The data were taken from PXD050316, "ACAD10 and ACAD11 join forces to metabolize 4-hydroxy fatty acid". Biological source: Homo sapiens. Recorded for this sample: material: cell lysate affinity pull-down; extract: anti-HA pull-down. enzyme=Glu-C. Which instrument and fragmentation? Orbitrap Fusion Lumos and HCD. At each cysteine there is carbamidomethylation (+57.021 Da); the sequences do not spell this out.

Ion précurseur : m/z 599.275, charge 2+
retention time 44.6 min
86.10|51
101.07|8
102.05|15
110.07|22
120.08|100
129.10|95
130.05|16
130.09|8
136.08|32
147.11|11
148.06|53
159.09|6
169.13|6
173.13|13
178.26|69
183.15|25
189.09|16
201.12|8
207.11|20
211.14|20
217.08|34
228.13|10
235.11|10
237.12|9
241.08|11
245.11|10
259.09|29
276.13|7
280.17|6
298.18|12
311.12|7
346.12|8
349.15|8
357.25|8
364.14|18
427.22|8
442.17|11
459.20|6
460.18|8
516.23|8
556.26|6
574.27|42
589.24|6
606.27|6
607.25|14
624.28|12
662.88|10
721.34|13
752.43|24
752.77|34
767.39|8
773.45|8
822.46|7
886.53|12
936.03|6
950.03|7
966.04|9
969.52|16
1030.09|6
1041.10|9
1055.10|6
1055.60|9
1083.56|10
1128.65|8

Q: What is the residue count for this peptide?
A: Peptide length = 11 residues.

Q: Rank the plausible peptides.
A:
#1 GAFSNFPISEE [confident]

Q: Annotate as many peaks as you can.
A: 86.10 (immonium L/I), 101.07 (a2), 102.05 (immonium E), 120.08 (immonium F), 130.05 (y1-H2O), 148.06 (y1), 259.09 (y2-H2O), 276.13 (b3), 280.17 (internal PIS-H2O), 298.18 (internal PIS), 346.12 (y3-H2O), 349.15 (internal FSN), 364.14 (y3), 427.22 (internal PISE), 459.20 (b5-H2O), 460.18 (b5-NH3), 556.26 (y5-H2O), 574.27 (y5), 606.27 (b6-H2O), 607.25 (b6-NH3), 624.28 (b6)

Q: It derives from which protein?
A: ATP-dependent RNA helicase DDX50 (DDX50, Q9BQ39), residues 137 to 147 (other genes whose proteins hold it: 1).

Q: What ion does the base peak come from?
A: The annotation at m/z 120.08 is immonium F, which stands for the immonium ion of phenylalanine.

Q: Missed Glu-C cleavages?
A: The number of missed sites is 1: after E10.